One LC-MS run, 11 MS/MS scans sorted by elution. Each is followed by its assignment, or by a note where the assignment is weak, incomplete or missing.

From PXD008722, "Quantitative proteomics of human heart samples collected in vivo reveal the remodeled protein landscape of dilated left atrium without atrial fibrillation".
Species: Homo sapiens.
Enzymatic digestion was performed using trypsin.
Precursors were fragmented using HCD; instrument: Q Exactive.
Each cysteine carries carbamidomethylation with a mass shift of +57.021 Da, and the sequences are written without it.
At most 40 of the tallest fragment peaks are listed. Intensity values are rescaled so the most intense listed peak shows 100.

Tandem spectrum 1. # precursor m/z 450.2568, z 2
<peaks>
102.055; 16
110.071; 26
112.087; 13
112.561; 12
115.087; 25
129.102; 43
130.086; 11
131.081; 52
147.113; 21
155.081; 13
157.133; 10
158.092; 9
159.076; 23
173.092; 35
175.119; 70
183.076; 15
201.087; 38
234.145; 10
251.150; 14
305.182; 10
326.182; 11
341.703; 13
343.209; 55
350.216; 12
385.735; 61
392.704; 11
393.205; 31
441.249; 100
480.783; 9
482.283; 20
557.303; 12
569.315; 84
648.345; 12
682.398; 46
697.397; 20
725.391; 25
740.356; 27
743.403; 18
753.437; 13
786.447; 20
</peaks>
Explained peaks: 102.055: a1; 112.087: imm R-NH3; 158.092: y1-NH3; 173.092: a2; 175.119: y1; 183.076: b2-H2O; 201.087: b2; 326.182: y3-NH3; 341.703: y6-NH3 2+; 343.209: y3; 350.216: y6 2+; 385.735: y7 2+; 441.249: p-H2O 2+; 482.283: y4-NH3; 557.303: b5; 569.315: y5-NH3; 682.398: y6-NH3; 697.397: a7; 725.391: b7; 753.437: y7-NH3
Candidate sequences: {"EALSRPAR": "moderate, 70%"}

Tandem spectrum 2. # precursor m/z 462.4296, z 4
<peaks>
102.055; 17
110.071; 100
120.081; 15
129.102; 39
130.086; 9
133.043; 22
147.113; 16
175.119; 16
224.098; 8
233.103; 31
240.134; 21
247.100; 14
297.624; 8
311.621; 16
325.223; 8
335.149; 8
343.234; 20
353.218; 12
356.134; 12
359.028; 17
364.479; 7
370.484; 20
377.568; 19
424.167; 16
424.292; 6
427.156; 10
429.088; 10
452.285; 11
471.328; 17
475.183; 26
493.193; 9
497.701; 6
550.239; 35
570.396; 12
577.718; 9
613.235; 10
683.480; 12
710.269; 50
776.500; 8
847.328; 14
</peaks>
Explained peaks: 102.055: imm E; 110.071: imm H; 120.081: imm F; 133.043: imm C(cam); 175.119: y1; 247.100: b3 2+; 311.621: b4 2+; 335.149: y2; 356.134: b2; 424.167: y6 2+; 427.156: b6 2+; 475.183: b3-H2O; 493.193: b3; 497.701: y7 2+; 550.239: y4; 577.718: y8 2+; 613.235: y9 2+; 710.269: y5; 847.328: y6
Candidate sequences: {"HW(diox)HEACFHCSQCR": "strong, 90%"}
Formula: C75H103N27O23S3
Precursor error: +0.6 ppm
Cleavages seen: 10 of 12

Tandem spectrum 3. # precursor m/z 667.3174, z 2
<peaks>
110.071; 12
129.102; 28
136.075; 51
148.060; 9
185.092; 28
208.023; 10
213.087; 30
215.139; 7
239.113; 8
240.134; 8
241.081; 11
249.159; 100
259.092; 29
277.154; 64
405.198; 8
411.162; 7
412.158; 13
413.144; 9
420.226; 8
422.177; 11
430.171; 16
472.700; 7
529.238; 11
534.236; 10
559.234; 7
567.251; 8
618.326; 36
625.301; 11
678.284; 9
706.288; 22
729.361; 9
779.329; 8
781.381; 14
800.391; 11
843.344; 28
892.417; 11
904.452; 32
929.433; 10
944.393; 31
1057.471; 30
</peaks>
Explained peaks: 110.071: imm H; 136.075: imm Y; 148.060: y1; 215.139: internal-IT; 239.113: internal-TH; 249.159: a2; 259.092: y2-H2O; 277.154: b2; 405.198: y3; 411.162: internal-THGD; 422.177: y7 2+; 472.700: y8 2+; 529.238: y9 2+; 534.236: y4; 706.288: y6; 800.391: b7; 843.344: y7; 929.433: b8; 944.393: y8; 1057.471: y9
Candidate sequences: {"YIITHGDEKEE": "very strong, 99%"}
Formula: C58H88N14O22
Precursor error: +0.4 ppm
Cleavages seen: 7 of 10

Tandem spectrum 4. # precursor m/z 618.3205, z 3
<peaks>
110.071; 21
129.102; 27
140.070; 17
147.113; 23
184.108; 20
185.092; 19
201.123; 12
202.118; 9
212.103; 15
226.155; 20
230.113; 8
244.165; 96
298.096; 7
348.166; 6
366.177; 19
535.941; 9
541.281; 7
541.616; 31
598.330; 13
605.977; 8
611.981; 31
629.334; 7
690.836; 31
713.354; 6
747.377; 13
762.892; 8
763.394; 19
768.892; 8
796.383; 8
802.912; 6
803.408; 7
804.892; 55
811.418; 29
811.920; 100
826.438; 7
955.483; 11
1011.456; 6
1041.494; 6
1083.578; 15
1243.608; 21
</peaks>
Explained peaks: 110.071: imm H; 129.102: y1-H2O; 147.113: y1; 201.123: a2; 226.155: y2-H2O; 244.165: y2; 348.166: b3-H2O; 366.177: b3; 611.981: p-H2O 3+; 629.334: y5; 747.377: b12 2+; 796.383: b13-NH3 2+; 803.408: y13-H2O 2+; 804.892: b13 2+; 1011.456: b8
Candidate sequences: {"DIHCKEIDLVNRDPK picked at isotope +1": "strong, 90%"}
Formula: C78H130N24O26S
Cleavages seen: 6 of 14

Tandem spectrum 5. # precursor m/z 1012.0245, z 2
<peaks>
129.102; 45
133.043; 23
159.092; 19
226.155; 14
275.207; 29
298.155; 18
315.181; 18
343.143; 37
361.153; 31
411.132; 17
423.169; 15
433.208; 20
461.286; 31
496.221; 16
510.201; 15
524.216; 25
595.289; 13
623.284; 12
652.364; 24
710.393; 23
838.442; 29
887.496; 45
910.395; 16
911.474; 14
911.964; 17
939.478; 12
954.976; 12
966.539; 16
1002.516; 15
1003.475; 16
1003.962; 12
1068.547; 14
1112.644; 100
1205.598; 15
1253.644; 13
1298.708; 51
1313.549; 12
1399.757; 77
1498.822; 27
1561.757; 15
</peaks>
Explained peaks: 129.102: y1-H2O; 133.043: imm C(cam); 159.092: imm W; 226.155: internal-PK; 275.207: y2; 315.181: internal-WK; 343.143: b3-H2O; 361.153: b3; 411.132: internal-SCY; 423.169: internal-CYV; 461.286: y3; 496.221: a4; 510.201: internal-SCYV; 524.216: b4; 595.289: a5; 623.284: b5; 652.364: internal-PKPETV; 887.496: y7; 910.395: b8; 954.976: y16 2+; 1002.516: p-H2O 2+; 1112.644: y9; 1298.708: y11; 1399.757: y12; 1498.822: y13; 1561.757: b14
Candidate sequences: {"LSCYVTGEPKPETVWKK picked at isotope +1": "very strong, 99%"}
Formula: C92H144N22O27S
Cleavages seen: 9 of 16

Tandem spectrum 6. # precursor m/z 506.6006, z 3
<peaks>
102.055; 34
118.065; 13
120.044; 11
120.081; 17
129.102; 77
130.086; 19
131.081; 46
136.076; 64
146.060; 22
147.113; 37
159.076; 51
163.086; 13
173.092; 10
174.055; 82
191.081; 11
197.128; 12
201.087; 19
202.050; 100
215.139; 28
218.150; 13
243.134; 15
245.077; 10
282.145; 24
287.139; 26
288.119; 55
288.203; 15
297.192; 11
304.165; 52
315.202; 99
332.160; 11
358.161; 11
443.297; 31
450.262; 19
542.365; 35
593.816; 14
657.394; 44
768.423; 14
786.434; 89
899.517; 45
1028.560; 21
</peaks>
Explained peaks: 102.055: imm E; 129.102: y1-H2O; 130.086: y1-NH3; 131.081: internal-SA-CO; 147.113: y1; 159.076: internal-SA; 173.092: internal-AE-CO; 191.081: a1; 201.087: internal-AE; 215.139: internal-EI-CO; 218.150: y2; 243.134: internal-EI; 245.077: internal-ED; 288.119: internal-SAE; 297.192: y3-H2O; 304.165: a2; 315.202: y3; 332.160: b2; 358.161: internal-IED; 443.297: y4; 450.262: y8 2+; 542.365: y5; 593.816: y11 2+; 657.394: y6; 768.423: y7-H2O; 786.434: y7; 899.517: y8; 1028.560: y9
Candidate sequences: {"W(diox)LSAEIEDVKPAK": "strong, 90%"}
Formula: C68H108N16O23
Precursor error: +1.7 ppm
Cleavages seen: 10 of 12

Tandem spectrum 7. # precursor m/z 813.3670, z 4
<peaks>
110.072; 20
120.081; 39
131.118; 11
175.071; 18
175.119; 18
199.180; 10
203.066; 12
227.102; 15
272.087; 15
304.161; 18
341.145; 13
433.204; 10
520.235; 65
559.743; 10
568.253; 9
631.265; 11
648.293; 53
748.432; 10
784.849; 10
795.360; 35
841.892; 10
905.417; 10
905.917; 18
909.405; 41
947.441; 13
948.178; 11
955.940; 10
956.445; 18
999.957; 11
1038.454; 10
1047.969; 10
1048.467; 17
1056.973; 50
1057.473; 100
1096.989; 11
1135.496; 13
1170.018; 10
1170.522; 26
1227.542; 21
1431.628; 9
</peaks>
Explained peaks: 110.072: imm H; 120.081: imm F; 175.071: a2; 175.119: y1; 203.066: b2; 227.102: internal-PE; 272.087: b3-H2O; 304.161: y2; 341.145: internal-PEN; 433.204: y3; 520.235: y4; 559.743: y9-NH3 2+; 568.253: y9 2+; 631.265: y5-NH3; 648.293: y5; 784.849: b14 2+; 795.360: y6; 905.417: b16 2+; 905.917: b16 2+ 13C; 909.405: y7; 955.940: b17 2+; 956.445: b17 2+ 13C; 1038.454: y8; 1047.969: b19-H2O 2+; 1048.467: b19-NH3 2+; 1056.973: b19 2+; 1057.473: b19 2+ 13C; 1096.989: b20-NH3 2+; 1135.496: y9; 1170.018: b21 2+; 1170.522: b21 2+ 13C; 1431.628: b13
Candidate sequences: {"DSSASVDNRELEQHIQTSDPENFQSEER picked at isotope +3": "very strong, 98%"}
Formula: C131H203N41O56
Cleavages seen: 14 of 27

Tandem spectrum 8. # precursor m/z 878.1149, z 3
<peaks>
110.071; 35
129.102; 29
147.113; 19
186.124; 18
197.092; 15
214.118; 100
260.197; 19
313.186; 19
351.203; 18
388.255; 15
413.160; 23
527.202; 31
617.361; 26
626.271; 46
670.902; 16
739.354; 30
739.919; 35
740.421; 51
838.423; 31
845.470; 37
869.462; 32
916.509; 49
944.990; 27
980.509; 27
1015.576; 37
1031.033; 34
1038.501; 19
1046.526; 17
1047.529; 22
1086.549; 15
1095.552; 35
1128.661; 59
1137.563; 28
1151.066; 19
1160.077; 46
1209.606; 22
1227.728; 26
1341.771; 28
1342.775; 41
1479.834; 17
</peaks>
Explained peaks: 110.071: imm H; 129.102: y1-H2O; 147.113: y1; 186.124: a2; 197.092: b2-NH3; 214.118: b2; 313.186: b3; 351.203: y3; 944.990: y17 2+; 980.509: y18 2+; 1031.033: y19 2+; 1086.549: y20-H2O 2+; 1095.552: y20 2+; 1151.066: y21-H2O 2+; 1160.077: y21 2+; 1209.606: y22 2+
Candidate sequences: {"VNVEETATSTVLHIKEGNKDDFGK picked at isotope +1": "strong, 90%"}
Formula: C113H183N31O41
Cleavages seen: 8 of 23

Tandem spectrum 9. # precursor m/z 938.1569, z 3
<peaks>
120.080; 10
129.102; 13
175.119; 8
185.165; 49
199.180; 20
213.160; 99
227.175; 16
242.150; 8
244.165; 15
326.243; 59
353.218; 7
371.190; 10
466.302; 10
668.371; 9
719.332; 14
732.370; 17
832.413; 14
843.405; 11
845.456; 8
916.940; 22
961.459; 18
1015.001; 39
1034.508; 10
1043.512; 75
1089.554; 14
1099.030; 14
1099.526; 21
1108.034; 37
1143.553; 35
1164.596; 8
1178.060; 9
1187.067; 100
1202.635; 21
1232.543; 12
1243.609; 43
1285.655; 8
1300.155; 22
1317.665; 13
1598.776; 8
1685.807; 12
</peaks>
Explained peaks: 120.080: imm F; 175.119: y1; 185.165: a2; 199.180: internal-II-CO; 213.160: b2; 227.175: internal-II; 326.243: b3; 719.332: y6; 832.413: y7; 843.405: y15 2+; 916.940: y16 2+; 961.459: y8; 1015.001: y18 2+; 1034.508: y19-H2O 2+; 1043.512: y19 2+; 1089.554: y9; 1099.030: y20-H2O 2+; 1099.526: y20-NH3 2+; 1108.034: y20 2+; 1143.553: y21 2+; 1178.060: y22-H2O 2+; 1187.067: y22 2+; 1202.635: y10; 1243.609: y23 2+; 1300.155: y24 2+; 1317.665: y11; 1598.776: y14; 1685.807: y15
Candidate sequences: {"VIIISAEGPVFSSGHDLKELTEEQGR picked at isotope +1": "very strong, 99%"}
Formula: C123H199N33O42
Cleavages seen: 17 of 25

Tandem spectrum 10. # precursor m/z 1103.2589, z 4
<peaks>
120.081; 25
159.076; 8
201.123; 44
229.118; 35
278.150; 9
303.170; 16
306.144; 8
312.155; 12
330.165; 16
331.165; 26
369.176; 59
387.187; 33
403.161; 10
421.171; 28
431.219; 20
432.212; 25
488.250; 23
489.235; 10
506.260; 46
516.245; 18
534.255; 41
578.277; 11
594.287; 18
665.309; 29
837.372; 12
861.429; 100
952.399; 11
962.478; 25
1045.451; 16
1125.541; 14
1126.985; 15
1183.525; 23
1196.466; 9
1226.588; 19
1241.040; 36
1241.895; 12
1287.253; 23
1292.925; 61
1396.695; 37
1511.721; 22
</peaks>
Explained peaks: 120.081: imm F; 159.076: internal-TG; 201.123: a2; 229.118: b2; 306.144: internal-TGF; 312.155: b3-H2O; 330.165: b3; 369.176: b4-H2O; 387.187: b4; 431.219: y8 2+; 506.260: a5; 516.245: b5-H2O; 534.255: b5; 578.277: y5; 594.287: internal-PGPLND; 665.309: y6; 861.429: y8; 962.478: y9; 1125.541: y10; 1226.588: y11; 1396.695: y13; 1511.721: y14
Candidate sequences: {"DLTGFPGPLNDQDNEDCINRHNVYIN(deam)GITYTPVSSTNEK picked at isotope +1": "strong, 85%"}
Formula: C188H286N52O69S
Cleavages seen: 12 of 38

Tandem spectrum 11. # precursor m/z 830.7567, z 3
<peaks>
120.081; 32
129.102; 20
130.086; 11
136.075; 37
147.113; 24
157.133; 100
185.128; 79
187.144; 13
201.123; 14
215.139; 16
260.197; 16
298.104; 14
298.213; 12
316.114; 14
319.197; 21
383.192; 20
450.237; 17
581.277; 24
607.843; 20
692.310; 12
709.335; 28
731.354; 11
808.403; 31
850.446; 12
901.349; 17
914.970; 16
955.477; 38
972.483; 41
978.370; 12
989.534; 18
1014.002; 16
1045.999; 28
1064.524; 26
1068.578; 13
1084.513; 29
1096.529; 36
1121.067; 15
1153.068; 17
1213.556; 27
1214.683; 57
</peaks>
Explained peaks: 129.102: y1-H2O; 130.086: y1-NH3; 147.113: y1; 157.133: a2; 185.128: b2; 187.144: y3 2+; 215.139: internal-LT; 260.197: y2; 298.213: b3; 607.843: y10 2+; 731.354: y18 3+; 850.446: y14 2+; 914.970: y15 2+; 972.483: y16 2+; 989.534: y8; 1014.002: y17-CH4SO 2+; 1045.999: y17 2+; 1064.524: y18-CH4SO 2+; 1096.529: y18 2+; 1121.067: y19-CH4SO 2+; 1153.068: y19 2+; 1214.683: y10
Candidate sequences: {"AILTM(ox)DEQEDLPKDMLEQLLK picked at isotope +1": "very strong, 99%"}
Formula: C107H181N25O38S2
Cleavages seen: 11 of 20